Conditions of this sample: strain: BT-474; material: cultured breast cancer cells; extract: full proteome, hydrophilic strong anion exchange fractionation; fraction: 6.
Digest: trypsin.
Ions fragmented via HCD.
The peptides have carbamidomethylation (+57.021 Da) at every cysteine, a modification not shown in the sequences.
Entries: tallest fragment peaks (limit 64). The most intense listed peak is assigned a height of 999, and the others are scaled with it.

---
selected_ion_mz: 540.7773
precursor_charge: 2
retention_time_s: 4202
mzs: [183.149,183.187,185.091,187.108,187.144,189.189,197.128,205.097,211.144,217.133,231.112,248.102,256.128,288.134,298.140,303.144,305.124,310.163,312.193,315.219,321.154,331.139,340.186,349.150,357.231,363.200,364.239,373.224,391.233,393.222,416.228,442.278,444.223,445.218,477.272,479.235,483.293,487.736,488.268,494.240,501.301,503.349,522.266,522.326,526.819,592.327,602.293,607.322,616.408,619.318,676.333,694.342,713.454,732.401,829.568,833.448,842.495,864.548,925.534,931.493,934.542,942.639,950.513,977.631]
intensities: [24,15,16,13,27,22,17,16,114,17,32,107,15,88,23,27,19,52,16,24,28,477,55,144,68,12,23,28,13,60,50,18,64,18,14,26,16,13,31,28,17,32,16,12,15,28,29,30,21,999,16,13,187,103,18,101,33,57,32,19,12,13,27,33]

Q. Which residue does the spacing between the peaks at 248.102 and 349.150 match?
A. The separation is 101.048, consistent with threonine (T) at residue mass 101.048.

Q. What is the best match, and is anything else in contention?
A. [Carbamyl]-GFTIPEAFR - high, 99%

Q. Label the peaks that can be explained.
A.
393.22 y3
522.27 y4
619.32 y5
310.16 y5 2+
732.40 y6
833.45 y7
248.10 b2
349.15 b3
602.29 y5-NH3
331.14 b3-H2O
444.22 b4-H2O
321.15 a3
183.15 internal IP-CO
211.14 internal IP
298.14 internal PEA
312.19 internal TIP
340.19 internal IPE

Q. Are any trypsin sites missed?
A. No.